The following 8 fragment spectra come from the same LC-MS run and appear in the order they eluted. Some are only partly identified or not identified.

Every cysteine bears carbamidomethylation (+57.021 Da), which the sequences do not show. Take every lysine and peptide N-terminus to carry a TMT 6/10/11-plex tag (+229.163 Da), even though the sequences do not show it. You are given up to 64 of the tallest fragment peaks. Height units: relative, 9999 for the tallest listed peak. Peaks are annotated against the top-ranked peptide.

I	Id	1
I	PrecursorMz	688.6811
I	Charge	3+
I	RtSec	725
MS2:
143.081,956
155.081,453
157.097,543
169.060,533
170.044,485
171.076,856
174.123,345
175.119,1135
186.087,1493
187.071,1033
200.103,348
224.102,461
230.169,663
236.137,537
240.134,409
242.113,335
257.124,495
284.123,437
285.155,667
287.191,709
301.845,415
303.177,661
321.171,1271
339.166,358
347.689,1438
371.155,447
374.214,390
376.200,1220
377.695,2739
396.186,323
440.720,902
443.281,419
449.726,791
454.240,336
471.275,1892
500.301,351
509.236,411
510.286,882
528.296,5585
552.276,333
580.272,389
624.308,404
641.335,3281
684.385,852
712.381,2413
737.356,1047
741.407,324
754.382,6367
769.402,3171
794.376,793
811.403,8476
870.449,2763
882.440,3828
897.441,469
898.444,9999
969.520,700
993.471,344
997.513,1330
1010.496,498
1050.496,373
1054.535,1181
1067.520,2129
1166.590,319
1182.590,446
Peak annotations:
b8	898.44
y9	811.40
y8	754.38
b4	528.30
y10	882.44
y7	641.34
b7	769.40
a8	870.45
y8^2	377.70
b6	712.38
y12	1067.52
b3	471.28
internal GQ	186.09
b9	997.51
y7^2	321.17
b10	1054.54
y1	175.12
y8-17	737.36
internal GE	187.07
internal GP[+15.9949]-28	143.08
b4-18	510.29
internal GP[+15.9949]	171.08
a6	684.39
y9-17	794.38
b1	287.19
a9	969.52
internal VGQ	285.16
intact tag	230.17
y3	303.18
internal VG	157.10
internal GE-18	169.06
y11	1010.50
internal GQA	257.12
internal PSG-18	224.10
internal GP	155.08
internal PSGE	371.16
b11	1182.59
a3	443.28
internal P[+15.9949]PGP[+15.9949]AG	509.24
y7-17	624.31
y4	374.21
y12-17	1050.50
internal PSGP	339.17
a4	500.30
internal QA	200.10
y11-17	993.47
internal PSG	242.11
a7	741.41
internal PGP[+15.9949]AG	396.19
y13	1166.59
Assignment: GPSGPSGEVGQAGP[+15.9949]PGP[+15.9949]AGAR
P(correct): 0.65
Could also be: GPSGPSGEVGQAGP[+15.9949]P[+15.9949]GPAGAR (0.10)

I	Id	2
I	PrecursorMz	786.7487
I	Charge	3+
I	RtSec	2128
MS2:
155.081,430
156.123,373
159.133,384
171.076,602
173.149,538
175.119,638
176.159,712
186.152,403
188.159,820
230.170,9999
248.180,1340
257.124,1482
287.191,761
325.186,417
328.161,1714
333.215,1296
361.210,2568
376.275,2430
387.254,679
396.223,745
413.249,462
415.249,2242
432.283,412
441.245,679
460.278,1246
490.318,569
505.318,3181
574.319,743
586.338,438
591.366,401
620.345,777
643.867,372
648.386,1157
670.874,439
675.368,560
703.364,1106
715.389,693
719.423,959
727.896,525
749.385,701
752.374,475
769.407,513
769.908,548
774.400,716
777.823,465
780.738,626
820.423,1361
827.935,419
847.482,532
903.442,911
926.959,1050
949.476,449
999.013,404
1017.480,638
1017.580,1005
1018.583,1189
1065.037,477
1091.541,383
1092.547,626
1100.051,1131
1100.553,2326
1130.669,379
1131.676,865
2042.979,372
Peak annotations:
intact tag	230.17
y2	505.32
b1	361.21
y1	376.28
y5	820.42
a1	333.22
b2	460.28
b4	703.36
b12^2	926.96
b6	903.44
y3	620.35
b3	574.32
b5	774.40
y4	749.39
b7	1017.48
p-17^3	780.74
a4	675.37
b9^2 iso1	769.91
y8^2	727.90
b9^2	769.41
y12^2	949.48
y7^2	670.87
y10^2	827.94
a2	432.28
y13^2	999.01
Assignment: MVNEAENYKAEDEK as its M+1 isotope
P(correct): 0.99

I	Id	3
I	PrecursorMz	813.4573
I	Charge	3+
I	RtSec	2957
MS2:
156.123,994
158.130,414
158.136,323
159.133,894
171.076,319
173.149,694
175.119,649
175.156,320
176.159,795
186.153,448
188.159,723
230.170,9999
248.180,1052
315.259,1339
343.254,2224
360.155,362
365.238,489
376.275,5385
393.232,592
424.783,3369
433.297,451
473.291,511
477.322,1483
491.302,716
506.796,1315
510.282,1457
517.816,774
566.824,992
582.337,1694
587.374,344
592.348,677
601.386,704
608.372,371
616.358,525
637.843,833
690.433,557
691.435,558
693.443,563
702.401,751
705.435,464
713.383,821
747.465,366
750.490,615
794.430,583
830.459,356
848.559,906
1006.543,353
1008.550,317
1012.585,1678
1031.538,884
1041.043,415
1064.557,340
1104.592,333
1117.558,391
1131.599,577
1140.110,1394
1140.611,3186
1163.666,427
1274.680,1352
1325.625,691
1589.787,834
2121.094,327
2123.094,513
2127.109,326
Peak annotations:
intact tag	230.17
y1	376.28
y3^2	424.78
y6^2	582.34
b4	1012.59
b6	1274.68
b4^2	506.80
y3	848.56
b11^2	1031.54
b9	1589.79
b6^2	637.84
y8^2	713.38
y5^2	517.82
y2	491.30
b2	750.49
b1	393.23
y2-18	473.29
a1	365.24
y6	1163.67
Assignment: YKFDFDEADKDK as its M+1 isotope
P(correct): 0.90

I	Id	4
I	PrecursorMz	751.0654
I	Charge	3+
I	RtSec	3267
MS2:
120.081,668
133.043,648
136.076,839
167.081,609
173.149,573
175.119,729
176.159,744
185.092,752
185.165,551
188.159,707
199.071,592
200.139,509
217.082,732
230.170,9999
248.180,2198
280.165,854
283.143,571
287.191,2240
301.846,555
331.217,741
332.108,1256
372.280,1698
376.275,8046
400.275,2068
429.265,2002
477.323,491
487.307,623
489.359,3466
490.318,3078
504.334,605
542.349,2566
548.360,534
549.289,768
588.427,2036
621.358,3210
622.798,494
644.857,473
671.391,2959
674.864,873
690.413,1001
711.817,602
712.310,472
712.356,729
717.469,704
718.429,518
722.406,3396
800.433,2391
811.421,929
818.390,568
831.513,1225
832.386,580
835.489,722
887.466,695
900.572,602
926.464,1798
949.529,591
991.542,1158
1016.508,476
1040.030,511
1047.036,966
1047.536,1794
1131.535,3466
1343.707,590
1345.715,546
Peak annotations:
intact tag	230.17
y1	376.28
y2	489.36
b1	287.19
b2	400.28
y3	588.43
y13^2	926.46
a2	372.28
y9^2	674.86
Y immonium	136.08
C(cam) immonium	133.04
b10^2	711.82
b12^2	832.39
Assignment: GLPYNEAHCEIQVLK plus a sodium ion in place of a proton (+21.982 Da), site not determined
P(correct): 0.90

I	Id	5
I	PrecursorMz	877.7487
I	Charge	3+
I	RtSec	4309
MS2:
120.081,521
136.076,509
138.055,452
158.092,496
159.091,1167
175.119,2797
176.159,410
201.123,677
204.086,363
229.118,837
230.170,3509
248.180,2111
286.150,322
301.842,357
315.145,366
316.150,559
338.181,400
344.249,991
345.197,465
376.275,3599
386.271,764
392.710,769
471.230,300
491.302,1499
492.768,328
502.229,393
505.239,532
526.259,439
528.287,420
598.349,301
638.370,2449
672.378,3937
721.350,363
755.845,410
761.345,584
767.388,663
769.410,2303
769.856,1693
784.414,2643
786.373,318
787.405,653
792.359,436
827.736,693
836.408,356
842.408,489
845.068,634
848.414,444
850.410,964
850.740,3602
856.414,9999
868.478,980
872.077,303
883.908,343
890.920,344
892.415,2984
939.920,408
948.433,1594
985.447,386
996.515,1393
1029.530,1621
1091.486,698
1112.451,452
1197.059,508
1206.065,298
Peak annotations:
p-64^3	856.41
y6	672.38
intact tag	230.17
y16^2	892.42
y1	175.12
b5-64	784.41
y9	1029.53
b1	386.27
y7	787.41
internal DIS	316.15
y1-17	158.09
b5	848.41
y14^2	792.36
y18^2	985.45
y16-17^2	883.91
y2-17	286.15
p-17^3	872.08
b3-64	598.35
y4-17	471.23
Assignment: RM[+15.9949]EADISAMQSDLEDAINAQR and a sodium ion in place of a proton (+21.982 Da), position not fixed by the fragments
P(correct): 0.35

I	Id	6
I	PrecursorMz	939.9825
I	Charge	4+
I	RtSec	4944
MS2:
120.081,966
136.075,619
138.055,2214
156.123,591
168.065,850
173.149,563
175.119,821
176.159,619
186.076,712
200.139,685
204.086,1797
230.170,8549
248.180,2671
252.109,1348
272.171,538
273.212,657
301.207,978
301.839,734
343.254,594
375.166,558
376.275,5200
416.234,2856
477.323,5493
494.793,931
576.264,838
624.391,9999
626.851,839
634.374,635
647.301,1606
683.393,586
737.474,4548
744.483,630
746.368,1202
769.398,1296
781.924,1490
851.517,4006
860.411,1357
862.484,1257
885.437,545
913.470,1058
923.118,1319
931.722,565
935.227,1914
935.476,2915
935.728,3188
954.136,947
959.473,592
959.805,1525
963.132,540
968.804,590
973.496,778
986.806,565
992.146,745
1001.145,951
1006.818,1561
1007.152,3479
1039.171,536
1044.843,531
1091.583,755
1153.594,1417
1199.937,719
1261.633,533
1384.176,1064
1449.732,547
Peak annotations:
y3	624.39
intact tag	230.17
y2	477.32
y1	376.28
y4	737.47
y5	851.52
b22^3 iso1	1007.15
p-17^4 iso2	935.73
p-17^4 iso1	935.48
b2	416.23
p-17^4	935.23
b4	647.30
b22^3	1006.82
b10^2	781.92
b16^2	1153.59
b6	860.41
internal NH	252.11
b20^3	923.12
b16^3	769.40
b5	746.37
b20^2	1384.18
b1	301.21
F immonium	120.08
y6^2	494.79
b3	576.26
b7	973.50
a1	273.21
b21^3	968.80
y10	1449.73
b18^2	1261.63
Assignment: ADCAVNLMTKPMRPFDSEMNHNIFTK as its M+2 isotope
P(correct): 0.95

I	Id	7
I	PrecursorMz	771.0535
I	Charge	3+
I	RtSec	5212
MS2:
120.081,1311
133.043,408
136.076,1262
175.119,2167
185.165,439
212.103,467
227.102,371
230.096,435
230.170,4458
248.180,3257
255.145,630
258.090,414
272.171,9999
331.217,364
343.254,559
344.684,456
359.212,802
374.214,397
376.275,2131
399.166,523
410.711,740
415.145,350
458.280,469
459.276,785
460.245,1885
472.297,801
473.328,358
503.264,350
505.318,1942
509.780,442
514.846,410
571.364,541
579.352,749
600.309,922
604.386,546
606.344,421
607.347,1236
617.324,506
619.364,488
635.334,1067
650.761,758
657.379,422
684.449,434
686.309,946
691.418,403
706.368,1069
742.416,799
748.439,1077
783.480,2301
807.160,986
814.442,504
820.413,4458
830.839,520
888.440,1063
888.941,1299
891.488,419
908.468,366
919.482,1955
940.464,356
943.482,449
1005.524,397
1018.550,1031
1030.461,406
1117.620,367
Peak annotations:
y2	272.17
intact tag	230.17
b7	820.41
y1	175.12
b8	919.48
F immonium	120.08
Y immonium	136.08
b6	706.37
b5	635.33
b9	1018.55
y6	686.31
y2-17	255.15
b5-18	617.32
a8	891.49
C(cam) immonium	133.04
y9	1030.46
b10	1117.62
internal PDSD	415.15
Assignment: GFGGSANVVVYACLPDSDPR as its M+1 isotope
P(correct): 0.99

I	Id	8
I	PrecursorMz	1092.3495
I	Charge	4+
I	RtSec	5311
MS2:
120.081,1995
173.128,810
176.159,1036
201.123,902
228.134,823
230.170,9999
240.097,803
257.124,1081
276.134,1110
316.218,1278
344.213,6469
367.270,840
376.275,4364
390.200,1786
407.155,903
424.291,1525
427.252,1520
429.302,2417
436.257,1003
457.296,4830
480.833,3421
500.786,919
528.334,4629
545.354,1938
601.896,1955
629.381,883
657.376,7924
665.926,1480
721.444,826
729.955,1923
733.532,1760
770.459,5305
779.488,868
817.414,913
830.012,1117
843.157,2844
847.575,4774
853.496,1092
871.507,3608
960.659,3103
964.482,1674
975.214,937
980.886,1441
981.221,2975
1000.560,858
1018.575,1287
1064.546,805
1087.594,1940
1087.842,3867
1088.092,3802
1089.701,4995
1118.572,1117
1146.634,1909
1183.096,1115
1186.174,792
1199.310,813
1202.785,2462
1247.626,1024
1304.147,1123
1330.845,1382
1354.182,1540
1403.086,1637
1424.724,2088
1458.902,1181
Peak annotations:
intact tag	230.17
b4	657.38
b1	344.21
b5	770.46
y5	1089.70
b2	457.30
y3	847.58
b3	528.33
y1	376.28
p-17^4 iso1	1087.84
p-17^4 iso2	1088.09
b6	871.51
y4^2	480.83
y4	960.66
y22^3 iso1	981.22
y18^3	843.16
y6	1202.79
a2	429.30
b10	1424.72
F immonium	120.08
y6^2	601.90
p-17^4	1087.59
y5^2	545.35
y8^2	729.96
b8	1146.63
y2	733.53
y3^2	424.29
internal LAEI	427.25
y7^2	665.93
y22^3	980.89
y7	1330.85
b7	1018.58
a1	316.22
y8	1458.90
b21^2	1304.15
b17^2	1118.57
y10^2	830.01
b18^2	1183.10
internal FQ	276.13
b6-18	853.50
internal QQ	257.12
internal QYD	407.16
internal VT	201.12
a4	629.38
y9^2	779.49
b7-18	1000.56
y2^2	367.27
y8-17^2	721.44
internal QV	228.13
internal VT-28	173.13
y17^2	1186.17
Assignment: NLAEITFQYDQVADRLEEQGGVTVQQIEINKK as its M+2 isotope
P(correct): 0.98

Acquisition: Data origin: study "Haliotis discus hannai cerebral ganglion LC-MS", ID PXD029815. The specimen is from Haliotis discus hannai. Sample conditions: run type: fraction series; material: cerebral ganglion; time of day: 00:00 (group D) and 12:00 (group L) mixed in TMT set. Digest: trypsin. How were the spectra acquired? On LTQ FT, using HCD.